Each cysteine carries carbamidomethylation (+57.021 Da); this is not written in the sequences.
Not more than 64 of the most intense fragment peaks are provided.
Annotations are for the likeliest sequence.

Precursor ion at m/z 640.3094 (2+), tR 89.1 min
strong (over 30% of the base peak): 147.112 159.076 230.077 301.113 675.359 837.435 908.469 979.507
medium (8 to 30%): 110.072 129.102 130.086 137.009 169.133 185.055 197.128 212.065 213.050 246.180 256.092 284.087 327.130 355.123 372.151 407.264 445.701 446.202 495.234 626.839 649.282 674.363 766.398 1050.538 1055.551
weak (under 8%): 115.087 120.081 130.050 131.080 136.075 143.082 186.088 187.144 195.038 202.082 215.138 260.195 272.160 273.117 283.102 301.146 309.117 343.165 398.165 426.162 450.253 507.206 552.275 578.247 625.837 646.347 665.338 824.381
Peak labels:
  147.112 y1
  260.195 y2
  407.264 y3
  766.398 y6
  837.435 y7
  908.469 y8
  979.507 y9
  1050.538 y10
  230.077 b2
  301.113 b3
  372.151 b4
  129.102 y1-H2O
  130.086 y1-NH3
  212.065 b2-H2O
  213.050 b2-NH3
  283.102 b3-H2O
  284.087 b3-NH3
  355.123 b4-NH3
  426.162 b5-NH3
  202.082 a2
  273.117 a3
  115.087 int AA-CO
  143.082 int AA
  186.088 int NA
  507.206 int TEEF
  120.081 imm F
Putative peptide: DNAAAATEEFIK, firm, 99%
Modifications: none | Calculated mass: 1278.6092 Da | Share of listed intensity explained: 60% | Backbone bonds with an ion: 8 of 11 | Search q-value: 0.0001 | Order taken from the database: D1-N2, T7-E9

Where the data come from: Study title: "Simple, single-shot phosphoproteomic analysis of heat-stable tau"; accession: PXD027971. Species in the dataset: Macaca mulatta and Rattus norvegicus. Sample details: material: dorsolateral prefrontal cortex; time: 7 years of age; age group: young; extract: heat-stable fraction, total lysate (unenriched). Protease used: trypsin. Which instrument? Q Exactive.